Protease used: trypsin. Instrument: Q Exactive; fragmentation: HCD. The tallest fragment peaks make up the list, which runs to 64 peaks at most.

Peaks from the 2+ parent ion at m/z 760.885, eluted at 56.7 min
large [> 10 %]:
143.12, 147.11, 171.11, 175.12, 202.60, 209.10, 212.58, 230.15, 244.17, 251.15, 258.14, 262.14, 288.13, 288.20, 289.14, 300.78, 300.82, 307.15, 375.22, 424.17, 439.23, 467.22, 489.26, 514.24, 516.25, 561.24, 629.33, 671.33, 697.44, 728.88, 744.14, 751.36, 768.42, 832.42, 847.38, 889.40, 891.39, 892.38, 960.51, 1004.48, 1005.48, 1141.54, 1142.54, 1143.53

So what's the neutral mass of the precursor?
The expression (m/z − 1.00728) × 2 evaluates to 1519.755 Da.

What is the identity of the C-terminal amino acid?
The residue is lysine (K).

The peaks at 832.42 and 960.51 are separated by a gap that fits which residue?
The residue mass of lysine (K) is 128.09, which matches the gap of 128.09.

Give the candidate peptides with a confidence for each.
GLSSDTKPM[+15.9949]VNLDK, probability 99%

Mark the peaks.
a2 143.12 | y1 147.11 | b2 171.11 | a3 230.15 | b3 258.14 | y2 262.14 | y3 375.22 | b9++ 467.22 | y4 489.26 | b6 561.24 | b7-H2O 671.33 | prec-CH4SO++ 728.88 | y7-CH4SO 768.42 | y7 832.42 | y8 960.51

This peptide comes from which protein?
SAP domain-containing ribonucleoprotein (Sarnp, Q498U4), residues 136 to 149 (not unique: other genes encoding it, 1).

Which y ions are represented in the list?
y1, y2, y3, y4, y7 and y8.

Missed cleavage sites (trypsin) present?
No site was missed.

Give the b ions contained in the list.
b2, b3, b6 and b9.